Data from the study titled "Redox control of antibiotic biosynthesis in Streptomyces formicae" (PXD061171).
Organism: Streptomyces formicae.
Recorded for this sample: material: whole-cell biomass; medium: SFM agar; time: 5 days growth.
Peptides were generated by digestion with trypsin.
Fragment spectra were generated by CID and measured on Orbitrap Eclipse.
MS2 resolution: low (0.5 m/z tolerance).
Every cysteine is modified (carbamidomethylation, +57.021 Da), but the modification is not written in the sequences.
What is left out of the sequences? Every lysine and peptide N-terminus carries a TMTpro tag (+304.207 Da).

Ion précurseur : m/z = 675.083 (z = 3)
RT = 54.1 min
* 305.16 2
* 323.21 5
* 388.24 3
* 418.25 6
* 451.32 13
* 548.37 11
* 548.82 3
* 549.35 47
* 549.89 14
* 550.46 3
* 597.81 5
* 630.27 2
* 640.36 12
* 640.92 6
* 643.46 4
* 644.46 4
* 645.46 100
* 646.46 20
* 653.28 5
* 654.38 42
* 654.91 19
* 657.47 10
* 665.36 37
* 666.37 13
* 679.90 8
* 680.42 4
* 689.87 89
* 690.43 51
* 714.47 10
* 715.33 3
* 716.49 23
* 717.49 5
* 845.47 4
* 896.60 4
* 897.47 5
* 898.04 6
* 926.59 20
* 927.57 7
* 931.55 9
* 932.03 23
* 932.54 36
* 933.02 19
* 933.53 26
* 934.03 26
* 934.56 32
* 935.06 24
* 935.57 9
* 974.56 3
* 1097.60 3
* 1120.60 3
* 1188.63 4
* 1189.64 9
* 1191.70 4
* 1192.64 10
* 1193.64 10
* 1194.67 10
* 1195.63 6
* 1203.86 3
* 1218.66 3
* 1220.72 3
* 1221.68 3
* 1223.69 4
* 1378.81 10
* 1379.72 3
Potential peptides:
1) SSADKPIAPPK [99%]
PTMs: only the fixed ones | Calculated monoisotopic mass: 2022.2295 Da | Share of listed intensity explained: 52% | Cleavages seen: 7 of 10 | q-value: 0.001 | Protein match: 5'-nucleotidase (KY5_3801c, A0A291QAT5) | Position in protein: 595-605 | Species: Streptomyces formicae | Cleavage: one end was not made by the enzyme | Stretches of unproven order: S1-D4
Ions assigned:
y3: 645.46
b8^2: 689.87
b5^2: 549.35
b7^2: 654.38
b4: 665.36
y4: 716.49
y3 M+1: 646.46
y6: 926.59
y1: 451.32
b4 M+1: 666.37
y2: 548.37
b6: 1194.67
b8: 1378.81
y7^2: 679.90
y6 M+1: 927.57
b6 M+1: 1195.63
b6^2: 597.81
y4 M+1: 717.49
y3^2: 323.21
b5: 1097.60
b8 M+1: 1379.72